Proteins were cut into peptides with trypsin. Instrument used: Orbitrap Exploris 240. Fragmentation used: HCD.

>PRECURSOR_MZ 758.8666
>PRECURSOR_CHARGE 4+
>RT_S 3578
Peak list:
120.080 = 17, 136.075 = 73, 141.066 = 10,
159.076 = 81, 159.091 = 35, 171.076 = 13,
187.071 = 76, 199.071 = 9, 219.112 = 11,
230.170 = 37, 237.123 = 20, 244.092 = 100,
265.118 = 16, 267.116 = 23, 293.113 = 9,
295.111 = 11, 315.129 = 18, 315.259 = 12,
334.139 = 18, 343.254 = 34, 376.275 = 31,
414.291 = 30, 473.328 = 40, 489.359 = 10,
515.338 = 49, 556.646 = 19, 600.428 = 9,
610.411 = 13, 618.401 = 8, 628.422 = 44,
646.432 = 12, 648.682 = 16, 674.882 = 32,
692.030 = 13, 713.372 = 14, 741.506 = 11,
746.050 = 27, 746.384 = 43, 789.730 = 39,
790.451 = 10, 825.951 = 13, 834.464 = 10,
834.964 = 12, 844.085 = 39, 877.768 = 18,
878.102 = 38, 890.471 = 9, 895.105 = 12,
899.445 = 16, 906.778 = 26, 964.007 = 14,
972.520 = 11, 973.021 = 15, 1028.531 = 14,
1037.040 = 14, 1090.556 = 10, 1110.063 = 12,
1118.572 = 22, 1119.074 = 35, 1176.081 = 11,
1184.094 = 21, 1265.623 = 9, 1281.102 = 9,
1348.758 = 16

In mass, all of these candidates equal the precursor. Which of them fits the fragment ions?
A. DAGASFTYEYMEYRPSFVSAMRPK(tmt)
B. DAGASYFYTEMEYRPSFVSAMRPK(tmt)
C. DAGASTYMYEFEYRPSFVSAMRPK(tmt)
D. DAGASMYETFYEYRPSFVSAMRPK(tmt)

C, namely DAGASTYMYEFEYRPSFVSAMRPK(tmt). The b and y ions that match come to 11 for A, 11 for B, 20 for C and 11 for D.

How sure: 99%
Peaks accounted for:
imm F	120.080
imm Y	136.075
a2	159.076
b2	187.071
whole tag	230.170
TY-CO internal	237.123
b3	244.092
TY internal	265.118
YM-CO internal	267.116
YE internal	293.113
YM internal	295.111
b4	315.129
y1	376.275
y2	473.328
y12 3+	556.646
y14 3+	648.682
y10 2+	674.882
y16 3+	746.050
y16 3+ isotope	746.384
y17 3+	789.730
y12-NH3 2+	825.951
y12 2+	834.464
y12 2+ isotope	834.964
y18 3+	844.085
y19 3+	877.768
y19 3+ isotope	878.102
y13-NH3 2+	890.471
y20 3+	906.778
y14-NH3 2+	964.007
y14 2+	972.520
y14 2+ isotope	973.021
y15-NH3 2+	1028.531
y15 2+	1037.040
y16-NH3 2+	1110.063
y16 2+	1118.572
y16 2+ isotope	1119.074
y17 2+	1184.094
y18 2+	1265.623
y10	1348.758